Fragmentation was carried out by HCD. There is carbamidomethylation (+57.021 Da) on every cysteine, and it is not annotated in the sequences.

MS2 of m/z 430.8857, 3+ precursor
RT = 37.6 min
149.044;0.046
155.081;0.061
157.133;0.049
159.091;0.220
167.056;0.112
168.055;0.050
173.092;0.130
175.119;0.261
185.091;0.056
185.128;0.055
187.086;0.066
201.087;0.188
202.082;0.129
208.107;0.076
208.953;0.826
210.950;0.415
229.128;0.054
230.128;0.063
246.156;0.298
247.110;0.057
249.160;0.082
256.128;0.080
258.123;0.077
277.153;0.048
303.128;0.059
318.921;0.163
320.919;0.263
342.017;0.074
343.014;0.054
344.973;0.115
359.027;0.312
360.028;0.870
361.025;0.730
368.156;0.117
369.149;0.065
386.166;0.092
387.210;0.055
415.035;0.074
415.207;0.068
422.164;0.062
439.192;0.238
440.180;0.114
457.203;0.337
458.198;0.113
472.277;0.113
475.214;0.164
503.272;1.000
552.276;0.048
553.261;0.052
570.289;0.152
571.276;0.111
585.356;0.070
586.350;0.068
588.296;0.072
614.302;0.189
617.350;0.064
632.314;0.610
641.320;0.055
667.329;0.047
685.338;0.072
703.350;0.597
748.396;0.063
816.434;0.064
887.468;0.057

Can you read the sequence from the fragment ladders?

From precursor m/z 430.8857 and charge 3+, the neutral mass comes to 1289.635 Da.

y-ion ladder, read starting at the C-terminus, from H2O plus a proton (19.018):
y1 175.119: +156.101 = R
y2 246.156: +71.037 = A
y4 503.272: +257.116 = a gap consistent with A + W, or E + Q
y5 632.314: +129.042 = E
y6 703.350: +71.036 = A
y7 816.434: +113.084 = L/I
y8 887.468: +71.034 = A
How far from the last y ion to MH+? 403.17 = a gap, not read here

b series | from N-terminus | start H+ (1.007):
b2 202.082: +201.075 = a gap consistent with N + S
b3 303.128: +101.046 = T
b5 475.214: +172.086 = a gap consistent with A + T
b6 588.296: +113.082 = L/I

Across the two ladders, b 303.128 to the complement of y 887.468: 101.05 = T

The steps fix <201.075>TTALAE<257.116>AR, where a mass stands for residues that they leave open. L is written for L/I.

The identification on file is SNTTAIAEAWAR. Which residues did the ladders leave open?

SN weighs 201.075, for the gap of 201.075.
AW weighs 257.116, for the gap of 257.116.
Total: 1289.636 Da calculated, 1289.635 Da from the precursor.

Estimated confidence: 99%
Marked peaks:
155.08	int. TA-H2O
157.13	int. AI-CO
159.09	imm(W)
173.09	int. TA
175.12	y1
185.13	int. AI
201.09	int. AE
202.08	b2
208.11	y3-NH3 2+
229.13	y2-NH3
230.13	int. AW-CO
246.16	y2
258.12	int. AW
303.13	b3
386.17	b4-H2O
415.21	y3-NH3
457.20	b5-H2O
475.21	b5
503.27	y4
570.29	b6-H2O
571.28	b6-NH3
588.30	b6
614.30	y5-H2O
632.31	y5
641.32	b7-H2O
685.34	y6-H2O
703.35	y6
816.43	y7
887.47	y8